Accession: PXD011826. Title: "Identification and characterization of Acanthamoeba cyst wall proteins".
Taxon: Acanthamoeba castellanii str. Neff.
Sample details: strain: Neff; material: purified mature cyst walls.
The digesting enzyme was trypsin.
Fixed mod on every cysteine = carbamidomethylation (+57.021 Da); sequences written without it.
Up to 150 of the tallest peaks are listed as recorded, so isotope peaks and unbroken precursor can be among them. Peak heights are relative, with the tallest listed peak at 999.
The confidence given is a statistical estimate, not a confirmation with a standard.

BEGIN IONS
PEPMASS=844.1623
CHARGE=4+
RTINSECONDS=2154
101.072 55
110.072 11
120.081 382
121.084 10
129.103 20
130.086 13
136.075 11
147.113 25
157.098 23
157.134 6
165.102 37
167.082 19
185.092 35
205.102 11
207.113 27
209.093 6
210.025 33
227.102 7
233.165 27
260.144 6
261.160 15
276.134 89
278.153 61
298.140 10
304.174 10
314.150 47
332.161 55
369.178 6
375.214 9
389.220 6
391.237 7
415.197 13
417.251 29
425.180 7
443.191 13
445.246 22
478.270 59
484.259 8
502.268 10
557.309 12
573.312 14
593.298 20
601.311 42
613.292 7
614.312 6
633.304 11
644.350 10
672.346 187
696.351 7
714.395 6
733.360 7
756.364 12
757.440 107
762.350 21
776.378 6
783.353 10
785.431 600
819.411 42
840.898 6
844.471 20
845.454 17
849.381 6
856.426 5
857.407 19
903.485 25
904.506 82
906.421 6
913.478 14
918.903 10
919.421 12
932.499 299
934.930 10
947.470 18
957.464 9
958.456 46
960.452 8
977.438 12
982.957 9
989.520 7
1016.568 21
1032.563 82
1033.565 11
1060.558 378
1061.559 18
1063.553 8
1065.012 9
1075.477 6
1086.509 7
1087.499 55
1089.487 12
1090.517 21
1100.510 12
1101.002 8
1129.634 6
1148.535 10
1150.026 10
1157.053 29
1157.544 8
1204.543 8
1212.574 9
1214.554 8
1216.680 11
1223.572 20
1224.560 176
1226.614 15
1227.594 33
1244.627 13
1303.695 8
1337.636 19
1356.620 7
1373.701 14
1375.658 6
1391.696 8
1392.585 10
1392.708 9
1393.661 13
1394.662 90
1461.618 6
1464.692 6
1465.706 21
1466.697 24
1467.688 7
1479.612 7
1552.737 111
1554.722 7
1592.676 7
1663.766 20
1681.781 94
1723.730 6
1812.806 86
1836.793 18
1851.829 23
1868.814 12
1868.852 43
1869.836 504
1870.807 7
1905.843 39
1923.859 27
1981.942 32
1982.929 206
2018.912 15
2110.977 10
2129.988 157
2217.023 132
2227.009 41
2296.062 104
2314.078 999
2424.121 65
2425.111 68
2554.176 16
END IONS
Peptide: FRAPEALFQPSFLGMESAGIHETTYN[Deamidated]SIMK (0.99)
PTMs: deamidation on N26; Formula: C152H229N37O46S2; Monoisotopic mass: 3372.6159 Da; Precursor error: +1.2 ppm; Share of listed intensity explained: 85%; Bond coverage: 27 of 29; Order not fixed by the main ion series: F1-R2, P4-E5
Labelled peaks: imm(Q) 101.072, imm(H) 110.072, imm(F) 120.081, imm(F) M+1 121.084, y1-H2O 129.103, y1-NH3 130.086, imm(Y) 136.075, y1 147.113, int(PS-CO) 157.098, int(PS-H2O) 167.082, int(PS) 185.092, int(PE-H2O) 209.093, int(PE) 227.102, int(LF-CO) 233.165, y2-H2O 260.144, int(LF) 261.160, int(FQ) 276.134, y2 278.153, int(APE) 298.140, b2 304.174, int(PSF-H2O) 314.150, int(PSF) 332.161, int(APEA) 369.178, b3 375.214, int(LFQ) 389.220, y3 391.237, int(PSFL) 445.246, y4 478.270, int(PSFLG) 502.268, a5 573.312, y5 593.298, b5 601.311, b11-NH3^2 614.312, int(PSFLGM) 633.304, a6 644.350, b6 672.346, y13^2 733.360, y6 756.364, a7 757.440, b7 785.431, y7 857.407, a8 904.506, b8 932.499, y8 958.456, y18-H2O^2 982.957, a9 1032.563, a9 M+1 1033.565, b9 1060.558, b9 M+1 1061.559, y9 1087.499, y20-NH3^2 1100.510, y20-NH3^2 M+1 1101.002, y21-H2O^2 1148.535, y22-H2O^2 1212.574, y10 1224.560, y11 1337.636, b12-H2O 1373.701, y12 1394.662, y13 1465.706, y13 M+1 1466.697, y13 M+2 1467.688, y14 1552.737, y15-H2O 1663.766, y15 1681.781, y16 1812.806, y17-H2O 1851.829, y17 1869.836, y18 1982.929, y19 2129.988, y20 2217.023, y21-H2O 2296.062, y21 2314.078, y22-H2O 2424.121, y22-H2O M+1 2425.111